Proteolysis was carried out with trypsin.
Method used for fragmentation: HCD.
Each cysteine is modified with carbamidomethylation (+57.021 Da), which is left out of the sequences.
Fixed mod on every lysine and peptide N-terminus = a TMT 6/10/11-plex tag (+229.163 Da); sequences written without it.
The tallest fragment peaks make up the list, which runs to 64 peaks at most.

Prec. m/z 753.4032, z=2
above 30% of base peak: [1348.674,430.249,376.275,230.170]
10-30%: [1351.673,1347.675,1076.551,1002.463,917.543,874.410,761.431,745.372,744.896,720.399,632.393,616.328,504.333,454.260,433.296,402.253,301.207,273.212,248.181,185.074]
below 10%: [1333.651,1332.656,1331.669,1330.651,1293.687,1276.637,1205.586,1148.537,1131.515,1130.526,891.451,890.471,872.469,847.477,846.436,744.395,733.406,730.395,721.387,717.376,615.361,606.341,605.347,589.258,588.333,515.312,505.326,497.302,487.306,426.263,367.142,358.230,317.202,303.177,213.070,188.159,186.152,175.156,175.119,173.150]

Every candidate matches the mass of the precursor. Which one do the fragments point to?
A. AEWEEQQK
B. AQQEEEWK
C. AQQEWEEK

A

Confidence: high
Peak annotations:
m/z 376.28: y1
m/z 504.33: y2
m/z 632.39: y3
m/z 761.43: y4
m/z 890.47: y5
m/z 1076.55: y6
m/z 1205.59: y7
m/z 301.21: b1
m/z 430.25: b2
m/z 616.33: b3
m/z 745.37: b4
m/z 874.41: b5
m/z 1002.46: b6
m/z 1130.53: b7
m/z 487.31: y2-NH3
m/z 615.36: y3-NH3
m/z 872.47: y5-H2O
m/z 273.21: a1
m/z 402.25: a2
m/z 588.33: a3
m/z 717.38: a4
m/z 744.40: parent-H2O(2+)
m/z 744.90: parent-NH3(2+)
m/z 230.17: intact tag